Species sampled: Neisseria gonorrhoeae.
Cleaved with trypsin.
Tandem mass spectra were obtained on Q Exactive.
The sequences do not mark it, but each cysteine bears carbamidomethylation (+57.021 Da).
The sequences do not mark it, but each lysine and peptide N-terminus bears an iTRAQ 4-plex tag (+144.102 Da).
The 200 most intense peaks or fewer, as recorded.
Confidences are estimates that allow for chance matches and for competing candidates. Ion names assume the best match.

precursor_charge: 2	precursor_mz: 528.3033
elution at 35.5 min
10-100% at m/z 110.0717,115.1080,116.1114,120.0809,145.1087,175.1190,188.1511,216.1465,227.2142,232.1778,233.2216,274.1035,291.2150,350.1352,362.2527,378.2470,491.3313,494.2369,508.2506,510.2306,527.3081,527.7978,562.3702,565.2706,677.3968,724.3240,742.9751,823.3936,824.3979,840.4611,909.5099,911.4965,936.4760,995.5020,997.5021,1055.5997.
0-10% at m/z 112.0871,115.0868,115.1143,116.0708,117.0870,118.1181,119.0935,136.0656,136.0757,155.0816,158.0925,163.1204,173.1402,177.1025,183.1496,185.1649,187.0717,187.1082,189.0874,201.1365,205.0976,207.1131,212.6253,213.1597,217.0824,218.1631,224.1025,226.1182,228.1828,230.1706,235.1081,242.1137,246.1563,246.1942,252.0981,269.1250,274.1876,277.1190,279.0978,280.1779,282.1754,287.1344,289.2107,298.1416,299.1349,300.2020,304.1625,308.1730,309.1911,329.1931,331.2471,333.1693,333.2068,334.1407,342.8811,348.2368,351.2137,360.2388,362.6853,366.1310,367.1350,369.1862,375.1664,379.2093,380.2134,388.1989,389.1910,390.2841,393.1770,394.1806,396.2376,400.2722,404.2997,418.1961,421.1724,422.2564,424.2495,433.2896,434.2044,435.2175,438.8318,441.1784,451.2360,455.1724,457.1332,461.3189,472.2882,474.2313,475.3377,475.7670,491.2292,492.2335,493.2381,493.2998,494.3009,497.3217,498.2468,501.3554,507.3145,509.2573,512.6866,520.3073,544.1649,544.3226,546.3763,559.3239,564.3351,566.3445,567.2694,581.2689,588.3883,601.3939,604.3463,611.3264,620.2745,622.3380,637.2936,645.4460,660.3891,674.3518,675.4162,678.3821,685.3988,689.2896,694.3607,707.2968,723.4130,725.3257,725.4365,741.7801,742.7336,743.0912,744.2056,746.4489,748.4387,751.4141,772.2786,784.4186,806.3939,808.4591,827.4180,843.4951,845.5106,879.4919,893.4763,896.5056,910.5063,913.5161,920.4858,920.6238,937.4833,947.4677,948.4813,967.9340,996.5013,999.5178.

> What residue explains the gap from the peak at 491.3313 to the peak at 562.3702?
The two peaks differ by 71.0389; this matches alanine (A), residue mass 71.0371.

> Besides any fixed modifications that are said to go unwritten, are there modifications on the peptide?
Modifications to report: none.

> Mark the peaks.
291.2150 y1+, 378.2470 y2+, 491.3313 y3+, 562.3702 y4+, 677.3968 y5+, 840.4611 y6+, 216.1465 b1+, 379.2093 b2+, 494.2369 b3+, 565.2706 b4+, 274.1876 y1-NH3+, 360.2388 y2-H2O+, 188.1511 a1+, 351.2137 a2+, 1055.5997 p+, 350.1352 YDA internal, 136.0757 imm(Y), 145.1087 whole tag, 115.1080 reporter ion, 115.1143 reporter ion, 116.1114 reporter ion, 380.2134 b2+ isotope

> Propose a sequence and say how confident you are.
AYDALSK (almost certain)

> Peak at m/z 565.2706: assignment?
The annotation at m/z 565.2706 is b4+, which stands for the first 4 residues (AYDA), charge 1+.